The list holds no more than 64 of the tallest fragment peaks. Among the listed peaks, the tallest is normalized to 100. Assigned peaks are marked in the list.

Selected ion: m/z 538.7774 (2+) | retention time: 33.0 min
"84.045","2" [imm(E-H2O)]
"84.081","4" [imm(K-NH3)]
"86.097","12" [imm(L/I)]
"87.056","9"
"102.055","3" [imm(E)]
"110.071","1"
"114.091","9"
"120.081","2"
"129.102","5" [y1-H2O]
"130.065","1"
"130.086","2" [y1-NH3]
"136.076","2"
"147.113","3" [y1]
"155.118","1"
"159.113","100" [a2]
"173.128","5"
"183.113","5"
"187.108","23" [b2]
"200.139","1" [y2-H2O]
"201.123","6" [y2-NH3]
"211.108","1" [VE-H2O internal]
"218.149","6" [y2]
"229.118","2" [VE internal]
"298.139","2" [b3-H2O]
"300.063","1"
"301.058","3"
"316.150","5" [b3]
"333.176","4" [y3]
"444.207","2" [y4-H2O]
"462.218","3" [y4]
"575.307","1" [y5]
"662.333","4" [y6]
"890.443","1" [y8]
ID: SVEVSLEDAK
ID confidence: 99%
Modified residues: none
Precursor mass error: +0.5 ppm
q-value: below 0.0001
Protein match: Copper chaperone CopZ (copZ, A0A0B6APL9)
Location: 32-41
Measured neutral mass: 1075.540 Da
Stretches of unproven order: S1-V2

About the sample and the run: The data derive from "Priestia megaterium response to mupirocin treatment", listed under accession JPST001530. The sample was prepared from Priestia megaterium NBRC 15308 = ATCC 14581. Recorded for this sample: strain: NBRC 15308 (ATCC 14581). Digest: trypsin. Measurements were performed with Q Exactive as the instrument.